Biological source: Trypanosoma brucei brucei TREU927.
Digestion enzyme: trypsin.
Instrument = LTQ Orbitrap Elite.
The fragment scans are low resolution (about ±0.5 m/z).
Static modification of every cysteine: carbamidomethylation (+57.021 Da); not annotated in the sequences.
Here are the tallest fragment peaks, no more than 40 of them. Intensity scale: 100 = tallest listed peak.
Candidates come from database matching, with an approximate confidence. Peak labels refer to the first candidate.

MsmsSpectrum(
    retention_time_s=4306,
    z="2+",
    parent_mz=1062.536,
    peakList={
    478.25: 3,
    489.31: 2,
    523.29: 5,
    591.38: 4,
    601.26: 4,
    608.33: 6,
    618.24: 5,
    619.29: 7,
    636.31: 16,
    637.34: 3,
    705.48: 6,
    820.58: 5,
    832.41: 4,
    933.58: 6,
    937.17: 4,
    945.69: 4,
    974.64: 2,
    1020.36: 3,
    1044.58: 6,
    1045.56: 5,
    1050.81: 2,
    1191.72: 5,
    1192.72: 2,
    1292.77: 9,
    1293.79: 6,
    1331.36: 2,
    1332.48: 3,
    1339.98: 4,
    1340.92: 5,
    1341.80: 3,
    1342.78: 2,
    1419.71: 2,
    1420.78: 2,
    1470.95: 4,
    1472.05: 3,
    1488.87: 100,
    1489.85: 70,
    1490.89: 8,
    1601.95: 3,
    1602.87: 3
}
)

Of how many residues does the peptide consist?
A total of 19 residues.

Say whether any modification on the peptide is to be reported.
Nope.

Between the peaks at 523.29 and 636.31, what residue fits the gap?
The gap is 113.02, which matches leucine or isoleucine (L/I), residue mass 113.08.

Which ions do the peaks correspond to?
y4 478.25 | y5 591.38 | y8 820.58 | y12 1292.77 | y14 1488.87 | y15 1601.95 | y17++ 945.69 | b4 523.29 | b5 636.31 | b7 832.41 | b12 1419.71 | y14-H2O 1470.95 | b5-H2O 618.24 | b5-NH3 619.29 | a5 608.33 | b5 M+1 637.34 | y12 M+1 1293.79 | b12 M+1 1420.78 | y14-H2O M+1 1472.05 | y14 M+1 1489.85 | y15 M+1 1602.87

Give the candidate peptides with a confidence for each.
1. FSCQIPVTEELDGGLFALK	99%

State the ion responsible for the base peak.
The peak at m/z 1488.87 is assigned to y14, which represents the last 14 residues (PVTEELDGGLFALK), charge 1+.

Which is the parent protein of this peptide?
Uncharacterized protein (Tb05.3C6.760, Q582B2), residues 218 to 236.

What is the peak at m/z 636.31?
The ion at m/z 636.31 is b5, corresponding to the first 5 residues (FSCQI), charge 1+.

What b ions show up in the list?
b4, b5, b7 and b12.